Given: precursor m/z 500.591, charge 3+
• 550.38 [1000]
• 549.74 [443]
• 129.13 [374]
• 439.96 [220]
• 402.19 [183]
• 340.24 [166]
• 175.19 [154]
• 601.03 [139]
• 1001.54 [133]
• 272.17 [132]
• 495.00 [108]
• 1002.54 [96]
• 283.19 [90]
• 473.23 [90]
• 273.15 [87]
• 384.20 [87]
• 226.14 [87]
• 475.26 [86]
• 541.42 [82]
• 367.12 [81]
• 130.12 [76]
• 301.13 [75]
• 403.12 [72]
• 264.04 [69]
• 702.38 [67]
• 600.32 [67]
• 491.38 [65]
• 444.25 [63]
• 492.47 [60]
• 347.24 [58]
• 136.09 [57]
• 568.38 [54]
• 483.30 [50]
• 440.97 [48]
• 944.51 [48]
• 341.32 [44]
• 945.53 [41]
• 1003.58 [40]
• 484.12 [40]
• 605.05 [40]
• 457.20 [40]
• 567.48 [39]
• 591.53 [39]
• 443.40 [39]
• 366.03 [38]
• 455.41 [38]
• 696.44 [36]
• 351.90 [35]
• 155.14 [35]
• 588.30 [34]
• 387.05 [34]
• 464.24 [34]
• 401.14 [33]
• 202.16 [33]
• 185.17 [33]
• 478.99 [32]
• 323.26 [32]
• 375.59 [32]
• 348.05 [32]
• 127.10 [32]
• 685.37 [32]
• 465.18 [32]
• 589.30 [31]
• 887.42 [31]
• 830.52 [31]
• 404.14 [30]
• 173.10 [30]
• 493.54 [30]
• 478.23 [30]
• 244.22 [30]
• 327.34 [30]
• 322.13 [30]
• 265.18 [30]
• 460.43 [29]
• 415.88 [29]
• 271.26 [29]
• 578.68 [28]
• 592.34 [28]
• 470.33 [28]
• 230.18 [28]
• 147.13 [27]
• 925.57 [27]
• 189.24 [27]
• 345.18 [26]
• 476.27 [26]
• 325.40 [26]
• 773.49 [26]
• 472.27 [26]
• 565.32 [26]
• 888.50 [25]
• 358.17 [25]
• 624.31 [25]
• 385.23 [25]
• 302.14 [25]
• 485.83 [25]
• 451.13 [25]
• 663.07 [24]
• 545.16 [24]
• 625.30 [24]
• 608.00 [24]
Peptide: GDKTPGGGGANLKGDR, very strong, 99%
Elemental formula: C60H102N22O23 | Calculated mass: 1498.7488 Da | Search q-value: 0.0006 | Neutral mass: 1498.751 Da | Order not fixed by the main ion series: G1-D2, G14-D15
Assignments: 175.19 y1, 347.24 y3, 475.26 y4, 588.30 y5, 702.38 y6, 773.49 y7, 830.52 y8, 887.42 y9, 444.25 y9 2+, 944.51 y10, 473.23 y10 2+, 1001.54 y11, 549.74 y12 2+, 367.12 y12 3+, 600.32 y13 2+, 173.10 b2, 301.13 b3, 402.19 b4, 272.17 y2-H2O, 283.19 b3-H2O, 384.20 b4-H2O, 385.23 b4-H2O isotope, 476.27 y4 isotope, 1002.54 y11 isotope

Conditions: The sample derives from Sus scrofa domesticus. Recorded for this sample: strain: Duroc; material: seminal plasma extracellular vesicles; method: nano-LC C18, Orbitrap Fusion Lumos, positive mode, data-dependent acquisition. Proteins were cut into peptides with trypsin. Spectra were acquired by HCD fragmentation. Fragment masses are of low resolution, good to about 0.5 m/z.